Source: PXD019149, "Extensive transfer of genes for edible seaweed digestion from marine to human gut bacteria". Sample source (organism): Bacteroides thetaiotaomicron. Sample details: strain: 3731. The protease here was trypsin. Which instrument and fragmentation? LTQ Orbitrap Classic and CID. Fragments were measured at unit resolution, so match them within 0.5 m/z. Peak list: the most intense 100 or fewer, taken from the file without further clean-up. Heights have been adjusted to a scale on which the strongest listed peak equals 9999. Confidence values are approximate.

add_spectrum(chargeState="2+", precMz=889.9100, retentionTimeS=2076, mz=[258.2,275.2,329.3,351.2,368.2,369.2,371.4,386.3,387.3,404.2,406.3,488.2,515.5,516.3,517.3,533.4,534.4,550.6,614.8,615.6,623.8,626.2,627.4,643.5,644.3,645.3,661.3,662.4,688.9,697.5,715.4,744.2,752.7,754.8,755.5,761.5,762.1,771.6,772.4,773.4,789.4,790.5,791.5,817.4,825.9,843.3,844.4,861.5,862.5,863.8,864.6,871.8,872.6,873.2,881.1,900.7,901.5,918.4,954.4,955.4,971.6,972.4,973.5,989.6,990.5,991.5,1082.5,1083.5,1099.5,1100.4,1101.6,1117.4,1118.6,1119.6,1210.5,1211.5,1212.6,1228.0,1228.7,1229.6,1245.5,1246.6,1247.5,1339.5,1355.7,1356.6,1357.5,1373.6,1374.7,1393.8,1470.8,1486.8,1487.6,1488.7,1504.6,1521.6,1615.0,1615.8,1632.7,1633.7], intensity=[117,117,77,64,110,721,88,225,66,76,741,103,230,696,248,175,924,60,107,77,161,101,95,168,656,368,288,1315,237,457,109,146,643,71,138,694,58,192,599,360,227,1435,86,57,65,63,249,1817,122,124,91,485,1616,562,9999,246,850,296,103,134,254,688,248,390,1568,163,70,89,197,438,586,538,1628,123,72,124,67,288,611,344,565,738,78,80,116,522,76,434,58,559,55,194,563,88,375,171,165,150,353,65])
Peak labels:
881.1	parent-H2O++
861.5	y7
1118.6	y9
990.5	y8
790.5	y6
662.4	y5
534.4	y4
901.5	b7-NH3
406.3	y3
1246.6	y10
369.2	b3-NH3
772.4	b6-NH3
1101.6	y9-NH3
1245.5	b10
1487.6	b12-NH3
1393.8	y11
1117.4	b9
1356.6	b11-NH3
697.5	y11++
1373.6	b11
989.6	b8
1504.6	b12
918.4	b7
661.3	b5
971.6	b8-H2O
844.4	y7-NH3
789.4	b6
386.3	b3
991.5	y8 isotope
1119.6	y9 isotope
862.5	y7 isotope
1488.7	b12-NH3 isotope
791.5	y6 isotope
1247.5	y10 isotope
1357.5	b11-NH3 isotope
387.3	b3 isotope
1374.7	b11 isotope
Sequence: QEQFQQEAQQQMQK - 0.99
Modified residues: none
Chemical formula: C73H115N23O27S
Mass error: +0.1 ppm
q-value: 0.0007
From protein: Membrane protein (BatF92_02180, A0A0P0F000)
Position in protein: 99-112
Taxon: Bacteroides thetaiotaomicron
Precursor neutral mass: 1777.805 Da